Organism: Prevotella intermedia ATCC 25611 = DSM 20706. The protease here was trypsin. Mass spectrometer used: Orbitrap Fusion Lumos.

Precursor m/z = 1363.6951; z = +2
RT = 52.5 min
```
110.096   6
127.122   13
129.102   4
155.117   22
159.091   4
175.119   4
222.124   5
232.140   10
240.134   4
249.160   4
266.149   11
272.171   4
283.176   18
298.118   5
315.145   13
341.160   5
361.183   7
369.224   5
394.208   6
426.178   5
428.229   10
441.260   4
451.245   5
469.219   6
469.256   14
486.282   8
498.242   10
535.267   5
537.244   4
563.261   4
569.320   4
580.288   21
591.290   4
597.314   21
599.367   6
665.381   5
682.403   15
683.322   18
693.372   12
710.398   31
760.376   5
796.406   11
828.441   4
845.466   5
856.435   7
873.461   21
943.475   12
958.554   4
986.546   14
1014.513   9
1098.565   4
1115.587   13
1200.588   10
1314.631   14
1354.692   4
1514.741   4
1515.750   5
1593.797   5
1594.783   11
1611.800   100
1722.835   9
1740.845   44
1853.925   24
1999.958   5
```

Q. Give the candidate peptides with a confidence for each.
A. [+26.0157]-KQWQIYIEPSINWAFLGQHEGR, highly likely

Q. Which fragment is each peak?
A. 127.122: a1 | 155.117: b1 | 159.091: Imm-W | 175.119: y1 | 232.140: y2 | 266.149: b2-NH3 | 283.176: b2 | 315.145: int QW | 361.183: y3 | 428.229: int WQI | 441.260: a3 | 451.245: b3-H2O | 469.256: b3 | 498.242: y4 | 569.320: a4 | 580.288: b4-NH3 | 591.290: int WQIY | 597.314: b4 | 682.403: a5 | 683.322: y6 | 693.372: b5-NH3 | 710.398: b5 | 796.406: y7 | 845.466: a6 | 856.435: b6-NH3 | 873.461: b6 | 943.475: y8 | 958.554: a7 | 986.546: b7 | 1014.513: y9 | 1098.565: b8-NH3 | 1115.587: b8 | 1200.588: y10 | 1314.631: y11 | 1354.692: p-H2O++ | 1514.741: y13 | 1515.750: y13 iso1 | 1593.797: y14-H2O | 1594.783: y14-NH3 | 1611.800: y14 | 1722.835: y15-H2O | 1740.845: y15 | 1853.925: y16 | 1999.958: y17-NH3

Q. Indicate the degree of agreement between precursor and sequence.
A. The error is -0.3 ppm relative to the theoretical m/z of 1363.6955.

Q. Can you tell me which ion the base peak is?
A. You are looking at y14 at m/z 1611.800, which corresponds to the last 14 residues (PSINWAFLGQHEGR), charge 1+.